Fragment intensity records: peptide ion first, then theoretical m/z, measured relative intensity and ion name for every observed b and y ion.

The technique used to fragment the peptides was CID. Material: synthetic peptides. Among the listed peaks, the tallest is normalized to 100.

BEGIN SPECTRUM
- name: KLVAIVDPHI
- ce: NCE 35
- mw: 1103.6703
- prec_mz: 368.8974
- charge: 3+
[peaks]
132.102 = 1 [y1]
135.084 = 1 [y2 2+]
171.131 = 1 [b3 2+]
183.610 = 1 [y3 2+]
241.124 = 8 [y4 2+]
242.186 = 1 [b2]
263.192 = 7 [b5 2+]
269.161 = 8 [y2]
290.658 = 66 [y5 2+]
312.726 = 29 [b6 2+]
341.255 = 6 [b3]
347.200 = 6 [y6 2+]
366.214 = 1 [y3]
370.239 = 1 [b7 2+]
382.719 = 1 [y7 2+]
412.292 = 47 [b4]
481.241 = 68 [y4]
487.295 = 1 [b9 2+]
525.376 = 100 [b5]
580.309 = 45 [y5]
624.444 = 4 [b6]
693.393 = 1 [y6]
739.471 = 1 [b7]
764.430 = 1 [y7]
END SPECTRUM

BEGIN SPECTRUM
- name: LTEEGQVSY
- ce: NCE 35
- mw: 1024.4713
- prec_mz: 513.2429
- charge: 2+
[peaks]
182.081 = 100 [y1]
215.139 = 1 [b2]
269.113 = 44 [y2]
344.182 = 2 [b3]
368.182 = 58 [y3]
473.224 = 13 [b4]
496.240 = 10 [y4]
530.246 = 4 [b5]
553.262 = 11 [y5]
658.304 = 63 [b6]
682.304 = 5 [y6]
757.373 = 56 [b7]
811.347 = 2 [y7]
844.405 = 95 [b8]
END SPECTRUM

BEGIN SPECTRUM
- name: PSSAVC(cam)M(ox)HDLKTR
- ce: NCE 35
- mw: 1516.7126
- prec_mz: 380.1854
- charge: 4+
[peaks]
135.425 = 1 [y3 3+]
173.120 = 1 [y4 3+]
175.119 = 2 [y1]
185.092 = 2 [b2]
202.634 = 1 [y3 2+]
211.462 = 1 [y5 3+]
257.149 = 1 [y6 3+]
259.176 = 90 [y4 2+]
272.124 = 1 [b3]
276.167 = 15 [y2]
306.160 = 1 [y7 3+]
316.690 = 1 [y5 2+]
343.161 = 6 [b4]
359.504 = 5 [y8 3+]
385.219 = 1 [y6 2+]
392.527 = 2 [y9 3+]
404.262 = 7 [y3]
416.206 = 3 [y10 3+]
442.230 = 5 [b5]
443.681 = 2 [b8 2+]
445.217 = 9 [y11 3+]
448.541 = 1 [b12 3+]
458.737 = 7 [y7 2+]
474.227 = 18 [y12 3+]
501.194 = 100 [b9 2+]
517.346 = 1 [y4]
538.752 = 13 [y8 2+]
588.287 = 5 [y9 2+]
602.260 = 1 [b6]
621.784 = 1 [b11 2+]
623.805 = 2 [y10 2+]
632.373 = 1 [y5]
667.321 = 1 [y11 2+]
749.296 = 1 [b7]
769.432 = 1 [y6]
886.355 = 1 [b8]
916.467 = 1 [y7]
END SPECTRUM

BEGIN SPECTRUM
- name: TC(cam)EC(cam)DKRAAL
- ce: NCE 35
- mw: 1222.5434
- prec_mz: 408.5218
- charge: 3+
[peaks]
132.102 = 2 [y1]
203.139 = 1 [y2]
262.086 = 13 [b2]
274.176 = 1 [y3]
279.690 = 23 [y5 2+]
337.203 = 1 [y6 2+]
391.128 = 3 [b3]
397.644 = 1 [b6 2+]
417.219 = 6 [y7 2+]
430.277 = 2 [y4]
475.695 = 1 [b7 2+]
481.740 = 100 [y8 2+]
511.213 = 1 [b8 2+]
546.732 = 8 [b9 2+]
551.159 = 1 [b4]
558.372 = 2 [y5]
561.755 = 79 [y9 2+]
666.186 = 5 [b5]
673.399 = 1 [y6]
833.430 = 1 [y7]
END SPECTRUM

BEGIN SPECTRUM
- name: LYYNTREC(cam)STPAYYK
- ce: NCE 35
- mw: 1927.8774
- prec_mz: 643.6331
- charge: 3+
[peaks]
237.123 = 1 [y3 2+]
277.155 = 6 [b2]
310.176 = 1 [y2]
321.168 = 1 [y5 2+]
406.208 = 1 [b6 2+]
415.208 = 1 [y7 2+]
440.218 = 1 [b3]
470.730 = 1 [b7 2+]
473.239 = 1 [y3]
495.223 = 1 [y8 2+]
544.277 = 1 [y4]
550.745 = 2 [b8 2+]
554.261 = 1 [b4]
559.745 = 1 [y9 2+]
594.261 = 1 [b9 2+]
637.795 = 1 [y10 2+]
655.309 = 1 [b5]
688.319 = 4 [y11 2+]
728.830 = 1 [b12 2+]
742.377 = 1 [y6]
745.341 = 7 [y12 2+]
810.362 = 1 [b13 2+]
811.410 = 1 [b6]
826.872 = 100 [y13 2+]
829.409 = 2 [y7]
908.404 = 10 [y14 2+]
940.452 = 1 [b7]
989.440 = 1 [y8]
1100.483 = 1 [b8]
1118.482 = 1 [y9]
1187.515 = 1 [b9]
1288.563 = 1 [b10]
END SPECTRUM

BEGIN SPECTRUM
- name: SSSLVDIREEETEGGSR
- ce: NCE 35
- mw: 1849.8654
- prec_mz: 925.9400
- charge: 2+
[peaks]
262.103 = 1 [b3]
262.151 = 1 [y2]
319.172 = 1 [y3]
375.187 = 1 [b4]
376.194 = 8 [y4]
474.256 = 1 [b5]
494.259 = 1 [b9 2+]
497.210 = 1 [y9 2+]
505.237 = 1 [y5]
558.780 = 1 [b10 2+]
575.260 = 2 [y10 2+]
589.283 = 2 [b6]
606.284 = 8 [y6]
631.802 = 100 [y11 2+]
689.316 = 3 [y12 2+]
702.367 = 2 [b7]
735.327 = 8 [y7]
738.850 = 1 [y13 2+]
766.857 = 1 [b14 2+]
795.368 = 1 [b15 2+]
795.392 = 1 [y14 2+]
838.884 = 3 [b16 2+]
838.908 = 3 [y15 2+]
858.468 = 2 [b8]
864.369 = 6 [y8]
882.424 = 1 [y16 2+]
987.511 = 2 [b9]
993.412 = 8 [y9]
1116.553 = 6 [b10]
1149.513 = 1 [y10]
1245.596 = 11 [b11]
1262.597 = 2 [y11]
1346.643 = 1 [b12]
1377.624 = 1 [y12]
1475.686 = 9 [b13]
1476.693 = 3 [y13]
1532.708 = 1 [b14]
1589.729 = 1 [b15]
1589.777 = 1 [y14]
1676.761 = 1 [b16]
1676.809 = 1 [y15]
END SPECTRUM

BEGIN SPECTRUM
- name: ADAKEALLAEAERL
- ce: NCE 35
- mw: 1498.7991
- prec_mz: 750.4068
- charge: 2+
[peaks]
258.108 = 1 [b3]
288.203 = 5 [y2]
350.187 = 1 [b7 2+]
386.203 = 3 [b4]
401.227 = 1 [y7 2+]
417.246 = 9 [y3]
442.248 = 3 [b9 2+]
488.283 = 22 [y4]
493.287 = 1 [y9 2+]
515.246 = 14 [b5]
542.288 = 1 [b11 2+]
586.283 = 10 [b6]
617.325 = 30 [y5]
621.856 = 19 [y11 2+]
657.375 = 100 [y12 2+]
684.859 = 42 [b13 2+]
688.362 = 69 [y6]
699.367 = 22 [b7]
714.888 = 4 [y13 2+]
801.446 = 59 [y7]
812.451 = 27 [b8]
883.488 = 15 [b9]
914.531 = 36 [y8]
985.568 = 56 [y9]
1012.531 = 11 [b10]
1083.568 = 4 [b11]
1114.610 = 55 [y10]
1212.611 = 4 [b12]
1242.705 = 1 [y11]
1313.742 = 1 [y12]
1368.712 = 1 [b13]
1428.769 = 1 [y13]
END SPECTRUM

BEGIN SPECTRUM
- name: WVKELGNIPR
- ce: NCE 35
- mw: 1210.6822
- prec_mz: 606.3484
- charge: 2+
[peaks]
175.119 = 1 [y1]
272.172 = 13 [y2]
286.155 = 10 [b2]
328.692 = 1 [b5 2+]
335.206 = 1 [y6 2+]
357.203 = 1 [b6 2+]
385.256 = 7 [y3]
399.727 = 1 [y7 2+]
414.224 = 9 [b7 2+]
414.250 = 9 [b3]
463.775 = 100 [y8 2+]
470.766 = 2 [b8 2+]
499.299 = 5 [y4]
513.309 = 19 [y9 2+]
519.293 = 1 [b9 2+]
543.293 = 18 [b4]
556.320 = 35 [y5]
656.377 = 11 [b5]
669.404 = 37 [y6]
713.398 = 3 [b6]
798.447 = 57 [y7]
827.441 = 2 [b7]
926.542 = 42 [y8]
940.525 = 10 [b8]
1025.610 = 3 [y9]
1037.578 = 2 [b9]
END SPECTRUM

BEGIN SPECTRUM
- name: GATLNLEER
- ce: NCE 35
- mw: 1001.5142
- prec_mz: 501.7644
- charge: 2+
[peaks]
175.119 = 6 [y1]
230.114 = 20 [b3]
304.162 = 29 [y2]
343.198 = 17 [b4]
387.211 = 3 [y6 2+]
433.204 = 68 [y3]
437.735 = 97 [y7 2+]
457.241 = 13 [b5]
473.254 = 1 [y8 2+]
546.288 = 38 [y4]
570.325 = 17 [b6]
660.331 = 100 [y5]
699.367 = 11 [b7]
773.415 = 28 [y6]
828.410 = 9 [b8]
874.463 = 15 [y7]
945.500 = 1 [y8]
END SPECTRUM

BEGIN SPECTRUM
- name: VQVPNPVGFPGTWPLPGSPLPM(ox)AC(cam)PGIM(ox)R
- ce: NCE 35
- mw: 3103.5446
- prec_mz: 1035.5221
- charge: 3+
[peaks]
322.154 = 1 [y2]
327.203 = 2 [b3]
375.175 = 1 [y6 2+]
410.694 = 1 [y7 2+]
424.255 = 3 [b4]
435.238 = 1 [y3]
484.212 = 1 [y8 2+]
492.260 = 1 [y4]
532.738 = 7 [y9 2+]
538.298 = 3 [b5]
589.280 = 9 [y10 2+]
589.313 = 9 [y5]
635.351 = 1 [b6]
681.322 = 3 [y12 2+]
709.833 = 3 [y13 2+]
734.420 = 8 [b7]
749.343 = 16 [y6]
758.359 = 63 [y14 2+]
791.441 = 5 [b8]
814.901 = 5 [y15 2+]
820.380 = 6 [y7]
863.428 = 38 [y16 2+]
938.509 = 43 [b9]
956.468 = 12 [y17 2+]
967.416 = 4 [y8]
1006.991 = 13 [y18 2+]
1064.469 = 12 [y9]
1084.028 = 100 [y20 2+]
1092.584 = 5 [b11]
1157.563 = 13 [y21 2+]
1177.553 = 6 [y10]
1193.631 = 6 [b12]
1235.608 = 8 [y23 2+]
1274.605 = 14 [y11]
1284.134 = 15 [y24 2+]
1341.156 = 13 [y25 2+]
1361.637 = 5 [y12]
1379.711 = 15 [b13]
1389.682 = 8 [y26 2+]
1439.216 = 3 [y27 2+]
1476.763 = 1 [b14]
1503.245 = 2 [y28 2+]
1515.712 = 7 [y14]
1589.848 = 17 [b15]
1628.796 = 1 [y15]
1686.900 = 1 [b16]
1725.849 = 1 [y16]
1743.922 = 1 [b17]
1830.954 = 3 [b18]
1911.928 = 1 [y17]
END SPECTRUM

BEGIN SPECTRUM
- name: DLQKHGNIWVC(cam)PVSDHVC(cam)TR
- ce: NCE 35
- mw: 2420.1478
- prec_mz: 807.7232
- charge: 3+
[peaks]
229.118 = 1 [b2]
243.140 = 2 [b4 2+]
268.136 = 1 [y4 2+]
276.167 = 5 [y2]
336.666 = 4 [y5 2+]
340.180 = 4 [b6 2+]
357.177 = 11 [b3]
394.179 = 3 [y6 2+]
397.201 = 2 [b7 2+]
436.197 = 15 [y3]
437.695 = 22 [y7 2+]
485.272 = 5 [b4]
487.230 = 11 [y8 2+]
535.266 = 35 [y4]
535.756 = 35 [y9 2+]
596.317 = 26 [b10 2+]
615.771 = 39 [y10 2+]
622.331 = 6 [b5]
665.306 = 17 [y11 2+]
672.325 = 31 [y5]
676.332 = 52 [b11 2+]
679.352 = 10 [b6]
724.859 = 15 [b12 2+]
774.393 = 27 [b13 2+]
787.352 = 18 [y6]
793.395 = 53 [b7]
817.909 = 8 [b14 2+]
871.909 = 3 [y14 2+]
874.384 = 45 [y7]
875.422 = 21 [b15 2+]
900.419 = 25 [y15 2+]
906.479 = 16 [b8]
943.952 = 12 [b16 2+]
968.949 = 94 [y16 2+]
973.452 = 8 [y8]
993.486 = 20 [b17 2+]
1032.996 = 6 [y17 2+]
1070.505 = 100 [y9]
1073.501 = 8 [b18 2+]
1092.558 = 4 [b9]
1124.025 = 5 [b19 2+]
1153.568 = 1 [y19 2+]
1191.627 = 31 [b10]
1230.535 = 39 [y10]
1329.604 = 11 [y11]
1351.658 = 13 [b11]
1515.683 = 2 [y12]
1547.779 = 2 [b13]
1742.810 = 1 [y14]
1749.838 = 3 [b15]
END SPECTRUM

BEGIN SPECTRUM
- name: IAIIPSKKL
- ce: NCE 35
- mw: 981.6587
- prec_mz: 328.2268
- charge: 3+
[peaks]
132.102 = 7 [y1]
185.128 = 25 [b2]
238.166 = 1 [y4 2+]
260.197 = 1 [y2]
286.692 = 16 [y5 2+]
298.213 = 23 [b3]
343.234 = 8 [y6 2+]
362.242 = 1 [b7 2+]
388.292 = 1 [y3]
399.776 = 64 [y7 2+]
411.297 = 1 [b4]
426.289 = 12 [b8 2+]
435.295 = 100 [y8 2+]
475.324 = 1 [y4]
508.349 = 2 [b5]
572.377 = 36 [y5]
595.381 = 1 [b6]
685.461 = 1 [y6]
END SPECTRUM